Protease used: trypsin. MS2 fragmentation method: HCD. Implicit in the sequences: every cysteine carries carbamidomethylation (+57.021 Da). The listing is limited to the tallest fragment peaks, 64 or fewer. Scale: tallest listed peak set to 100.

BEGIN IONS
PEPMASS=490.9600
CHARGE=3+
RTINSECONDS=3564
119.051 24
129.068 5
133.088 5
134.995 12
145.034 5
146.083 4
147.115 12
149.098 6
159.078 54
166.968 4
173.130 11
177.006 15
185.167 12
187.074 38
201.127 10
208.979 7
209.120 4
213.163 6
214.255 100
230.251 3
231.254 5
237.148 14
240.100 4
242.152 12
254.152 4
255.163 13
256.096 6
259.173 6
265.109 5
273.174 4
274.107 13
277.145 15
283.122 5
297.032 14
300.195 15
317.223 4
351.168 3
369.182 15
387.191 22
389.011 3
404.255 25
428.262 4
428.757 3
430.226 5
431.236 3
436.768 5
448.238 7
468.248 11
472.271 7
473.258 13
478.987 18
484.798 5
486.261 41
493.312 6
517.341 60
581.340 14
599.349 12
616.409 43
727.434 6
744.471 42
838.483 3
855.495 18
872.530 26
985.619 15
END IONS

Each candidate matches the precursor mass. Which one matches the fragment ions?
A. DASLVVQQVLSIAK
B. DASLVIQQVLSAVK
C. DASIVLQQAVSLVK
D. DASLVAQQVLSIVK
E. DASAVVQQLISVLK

Candidate B.

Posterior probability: 99%
Identified fragments:
147.115 y1+
159.078 a2+
173.130 internal SL-CO
185.167 internal LV-CO
187.074 b2+
201.127 internal SL
213.163 internal LV
242.152 internal IQ
256.096 b3-H2O+
259.173 y5++
274.107 b3+
300.195 y3-NH3+
317.223 y3+
369.182 b4-H2O+
387.191 b4+
404.255 y4+
436.768 y8++
468.248 b5-H2O+
484.798 y9-NH3++
486.261 b5+
493.312 y9++
517.341 y5+
581.340 b6-H2O+
599.349 b6+
616.409 y6+
744.471 y7+
855.495 y8-NH3+
872.530 y8+
985.619 y9+